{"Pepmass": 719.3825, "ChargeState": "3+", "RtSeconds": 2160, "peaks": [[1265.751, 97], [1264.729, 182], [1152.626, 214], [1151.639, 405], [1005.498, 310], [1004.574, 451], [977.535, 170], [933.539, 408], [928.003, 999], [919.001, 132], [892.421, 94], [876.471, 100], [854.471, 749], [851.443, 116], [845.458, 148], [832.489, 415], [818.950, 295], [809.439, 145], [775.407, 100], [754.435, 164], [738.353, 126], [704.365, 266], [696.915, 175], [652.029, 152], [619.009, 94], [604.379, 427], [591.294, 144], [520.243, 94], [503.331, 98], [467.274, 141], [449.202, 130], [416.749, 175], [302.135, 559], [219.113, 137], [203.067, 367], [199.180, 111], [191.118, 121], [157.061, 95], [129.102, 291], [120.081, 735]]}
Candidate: SDVFAEDKLFATLDTTVRK (99%)
Mods: none
Monoisotopic mass: 2155.1161 Da
Precursor mass error: +4.4 ppm
Share of listed intensity explained: 84%
Protein match: GTPase HflX (hflX, F0R9R2)
Position in protein: 222-240
Peak labels: 503.331 -> y4, 604.379 -> y5, 832.489 -> y7, 416.749 -> y7(2+), 933.539 -> y8, 467.274 -> y8(2+), 1004.574 -> y9, 1151.639 -> y10, 1264.729 -> y11, 696.915 -> y12(2+), 754.435 -> y13(2+), 818.950 -> y14(2+), 854.471 -> y15(2+), 928.003 -> y16(2+), 619.009 -> y16(3+), 977.535 -> y17(2+), 652.029 -> y17(3+), 203.067 -> b2, 302.135 -> b3, 449.202 -> b4, 520.243 -> b5, 1005.498 -> b9, 129.102 -> y1-H2O, 845.458 -> y15-H2O(2+), 919.001 -> y16-H2O(2+), 191.118 -> internal FA-CO, 219.113 -> internal FA, 120.081 -> F immonium

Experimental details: The study covers Cellulophaga lytica and Pseudosulfitobacter pseudonitzschiae. Conditions of this sample: material: cells from agar colonies; medium: RMAR agar (1.2% agar). Protease used: trypsin. Setup: Orbitrap Exploris 480, HCD.